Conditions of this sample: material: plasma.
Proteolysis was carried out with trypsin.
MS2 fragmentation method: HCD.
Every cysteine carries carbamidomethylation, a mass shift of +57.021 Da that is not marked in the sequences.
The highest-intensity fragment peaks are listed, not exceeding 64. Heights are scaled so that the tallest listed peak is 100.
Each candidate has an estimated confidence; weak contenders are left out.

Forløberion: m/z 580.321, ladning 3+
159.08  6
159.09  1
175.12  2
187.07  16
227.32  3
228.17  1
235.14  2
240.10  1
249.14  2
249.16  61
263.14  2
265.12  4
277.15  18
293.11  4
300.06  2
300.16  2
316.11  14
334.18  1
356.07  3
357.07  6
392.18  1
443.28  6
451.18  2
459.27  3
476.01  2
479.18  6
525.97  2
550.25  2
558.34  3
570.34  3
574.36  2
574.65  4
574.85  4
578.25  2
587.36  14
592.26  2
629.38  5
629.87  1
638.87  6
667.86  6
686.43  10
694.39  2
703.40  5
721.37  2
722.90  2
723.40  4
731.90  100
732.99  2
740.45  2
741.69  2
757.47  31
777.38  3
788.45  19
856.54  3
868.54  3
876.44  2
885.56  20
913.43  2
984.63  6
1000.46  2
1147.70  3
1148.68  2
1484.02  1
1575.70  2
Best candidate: YLGEEYVKAVGNLRK
Match probability: 99%
Elemental formula: C79H127N21O23 | Calculated mass: 1737.9414 Da | Share of listed intensity explained: 84%
Peak assignments: 731.90 = y13++, 249.16 = a2+, 757.47 = y7+, 885.56 = y8+, 788.45 = y14++, 277.15 = b2+, 187.07 = GE internal, 587.36 = y5+, 316.11 = GEE internal, 686.43 = y6+, 984.63 = y9+, 638.87 = y11++, 479.18 = GEEY internal, 159.08 = GE-CO internal, 443.28 = y8++, 703.40 = y12++, 723.40 = y13-NH3++, 293.11 = EY internal, 265.12 = EY-CO internal, 574.65 = parent-NH3+++, 570.34 = y5-NH3+, 868.54 = y8-NH3+, 1147.70 = y10+, 574.36 = y10++, 722.90 = y13-H2O++, 235.14 = YV-CO internal, 525.97 = y14+++, 740.45 = y7-NH3+, 592.26 = b5+, 694.39 = y12-H2O++, 263.14 = YV internal, 300.16 = LGE internal, 629.87 = y11-H2O++, 392.18 = EYV internal, 334.18 = b3+, 228.17 = VK internal